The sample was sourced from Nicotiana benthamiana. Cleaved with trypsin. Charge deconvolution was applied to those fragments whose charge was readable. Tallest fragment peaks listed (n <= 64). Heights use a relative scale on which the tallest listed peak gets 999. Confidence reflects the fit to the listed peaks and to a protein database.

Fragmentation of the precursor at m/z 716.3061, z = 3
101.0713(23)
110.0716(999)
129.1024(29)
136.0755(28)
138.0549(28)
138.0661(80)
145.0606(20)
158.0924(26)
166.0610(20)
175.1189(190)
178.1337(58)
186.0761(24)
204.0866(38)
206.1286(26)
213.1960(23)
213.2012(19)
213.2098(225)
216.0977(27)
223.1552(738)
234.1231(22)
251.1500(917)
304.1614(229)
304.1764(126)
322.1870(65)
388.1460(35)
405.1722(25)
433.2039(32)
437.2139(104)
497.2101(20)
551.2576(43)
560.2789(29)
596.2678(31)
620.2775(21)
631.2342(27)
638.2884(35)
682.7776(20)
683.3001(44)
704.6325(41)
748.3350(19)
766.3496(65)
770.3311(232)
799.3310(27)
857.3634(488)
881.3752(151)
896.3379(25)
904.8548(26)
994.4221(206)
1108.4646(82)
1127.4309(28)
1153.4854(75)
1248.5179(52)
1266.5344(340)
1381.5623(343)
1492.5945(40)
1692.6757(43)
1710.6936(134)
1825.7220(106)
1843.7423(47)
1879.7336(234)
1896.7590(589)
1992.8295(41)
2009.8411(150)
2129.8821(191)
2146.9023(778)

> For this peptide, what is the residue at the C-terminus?
Arginine (R)

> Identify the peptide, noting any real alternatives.
HLADNSQN[+0.9840]GTNHSSSYEER
Confidence in the match: secure
Also possible: nothing close

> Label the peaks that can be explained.
175.1189: y1 | 304.1614: y2 | 433.2039: y3 | 596.2678: y4 | 683.3001: y5 | 770.3311: y6 | 857.3634: y7 | 994.4221: y8 | 1108.4646: y9 | 1266.5344: y11 | 1381.5623: y12 | 1710.6936: y15 | 1825.7220: y16 | 1896.7590: y17 | 2009.8411: y18 | 251.1500: b2 | 322.1870: b3 | 437.2139: b4 | 551.2576: b5 | 638.2884: b6 | 766.3496: b7 | 881.3752: b8 | 1153.4854: b11 | 1843.7423: b17 | 158.0924: y1-NH3 | 1248.5179: y11-H2O | 682.7776: y12-NH3^2 | 1492.5945: y13-NH3 | 1692.6757: y15-H2O | 904.8548: y16-NH3^2 | 1879.7336: y17-NH3 | 1992.8295: y18-NH3 | 304.1764: b3-H2O | 620.2775: b6-H2O | 748.3350: b7-H2O | 223.1552: a2 | 2146.9023: p | 216.0977: SQ internal | 388.1460: ADNS internal | 101.0713: immonium Q | 110.0716: immonium H | 136.0755: immonium Y

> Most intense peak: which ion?
The ion observed at m/z 110.0716 is immonium H. It represents the immonium ion of histidine.

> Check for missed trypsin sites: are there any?
None were missed.